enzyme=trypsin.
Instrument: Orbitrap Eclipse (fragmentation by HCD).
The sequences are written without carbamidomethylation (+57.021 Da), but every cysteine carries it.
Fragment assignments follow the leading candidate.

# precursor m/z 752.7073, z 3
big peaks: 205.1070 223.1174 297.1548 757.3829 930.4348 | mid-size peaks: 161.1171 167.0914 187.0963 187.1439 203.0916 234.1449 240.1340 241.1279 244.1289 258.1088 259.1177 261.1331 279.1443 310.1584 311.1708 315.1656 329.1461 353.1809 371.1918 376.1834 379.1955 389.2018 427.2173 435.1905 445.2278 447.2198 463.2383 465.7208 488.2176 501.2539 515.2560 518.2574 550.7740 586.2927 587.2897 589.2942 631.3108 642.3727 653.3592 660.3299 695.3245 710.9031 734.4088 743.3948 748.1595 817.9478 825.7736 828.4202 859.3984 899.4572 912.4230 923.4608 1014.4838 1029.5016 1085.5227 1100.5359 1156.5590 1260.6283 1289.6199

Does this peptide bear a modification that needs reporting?
Yes. Modification entry: oxidation on M4.

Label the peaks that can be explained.
- internal AAP, 240.1340
- y_2-18, 244.1289
- internal AAD, 258.1088
- internal PVGG, 311.1708
- internal AAAD, 329.1461
- b_4-64, 371.1918
- y_4, 376.1834
- y_9^2, 379.1955
- b_4, 435.1905
- y_5, 447.2198
- y_6, 518.2574
- y_7, 589.2942
- b_6, 631.3108
- y_8, 660.3299
- y_9, 757.3829
- y_10, 828.4202
- b_10, 859.3984
- y_11, 899.4572
- b_11-18, 912.4230
- b_11, 930.4348
- y_12, 1014.4838
- b_12, 1029.5016
- y_13, 1085.5227
- b_13, 1100.5359
- y_14, 1156.5590

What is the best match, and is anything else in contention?
LSSM(ox)PVGGGGAVAAADAAPAAAAGGDK [highly likely, 90%]

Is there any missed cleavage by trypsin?
Missed cleavages: none.